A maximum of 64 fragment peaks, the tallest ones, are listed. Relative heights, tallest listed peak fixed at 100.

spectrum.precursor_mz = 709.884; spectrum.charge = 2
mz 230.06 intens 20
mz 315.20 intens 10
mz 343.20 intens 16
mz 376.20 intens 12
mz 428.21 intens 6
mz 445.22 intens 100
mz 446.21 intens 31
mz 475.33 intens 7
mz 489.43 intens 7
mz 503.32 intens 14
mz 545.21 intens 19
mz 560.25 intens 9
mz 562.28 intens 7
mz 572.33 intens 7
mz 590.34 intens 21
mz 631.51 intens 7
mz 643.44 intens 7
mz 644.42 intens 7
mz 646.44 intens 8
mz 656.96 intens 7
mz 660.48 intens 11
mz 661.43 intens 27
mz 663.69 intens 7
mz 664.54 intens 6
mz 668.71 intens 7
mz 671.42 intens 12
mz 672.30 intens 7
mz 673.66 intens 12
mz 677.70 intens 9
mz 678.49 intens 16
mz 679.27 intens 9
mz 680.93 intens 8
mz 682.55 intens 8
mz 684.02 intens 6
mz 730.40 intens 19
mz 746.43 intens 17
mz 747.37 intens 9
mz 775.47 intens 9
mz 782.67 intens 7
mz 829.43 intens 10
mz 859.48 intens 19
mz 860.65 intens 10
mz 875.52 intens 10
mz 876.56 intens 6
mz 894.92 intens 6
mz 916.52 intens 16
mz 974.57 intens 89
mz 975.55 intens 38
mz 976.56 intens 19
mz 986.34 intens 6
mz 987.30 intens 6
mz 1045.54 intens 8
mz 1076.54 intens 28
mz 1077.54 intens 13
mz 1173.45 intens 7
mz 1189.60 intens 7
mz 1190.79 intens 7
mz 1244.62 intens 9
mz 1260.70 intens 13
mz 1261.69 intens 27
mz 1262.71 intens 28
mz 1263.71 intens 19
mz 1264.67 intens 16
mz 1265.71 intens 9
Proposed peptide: [+229.1629]-LC[+57.0215]SVGLDAQAR
Reliability: secure
Mods: a TMT 6/10/11-plex tag on the N-terminus and carbamidomethylation on C2 | Molecular formula: C56[13C]4H104N17[15N]O19S | Monoisotopic mass: 1417.7550 Da | Backbone bonds with an ion: 9 of 10 | Precursor neutral mass: 1417.753 Da
Interpreted peaks: 315.20 is a1, 343.20 is b1, 428.21 is y4-NH3, 445.22 is y4, 446.21 is y4 isotope, 475.33 is a2, 503.32 is b2, 560.25 is y5, 562.28 is a3, 572.33 is b3-H2O, 590.34 is b3, 661.43 is a4, 671.42 is b4-H2O, 730.40 is y7, 746.43 is b5, 747.37 is b5 isotope, 829.43 is y8, 859.48 is b6, 860.65 is b6 isotope, 916.52 is y9, 974.57 is b7, 975.55 is b7 isotope, 1045.54 is b8, 1076.54 is y10, 1077.54 is y10 isotope, 1244.62 is b10

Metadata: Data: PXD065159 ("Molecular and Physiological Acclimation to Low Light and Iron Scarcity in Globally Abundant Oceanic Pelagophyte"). The sample was sourced from Pelagomonas calceolata. The sample: strain: CCMP1756; material: cells; medium: Aquil synthetic seawater; mixed conditions: iron replete, deplete and resupply at high and low light, day and night, plus pooled reference; fraction: 10. Digestion enzyme: trypsin. Recorded with CID fragmentation (instrument: LTQ Orbitrap Velos). Fragment masses are of low resolution, good to about 0.5 m/z.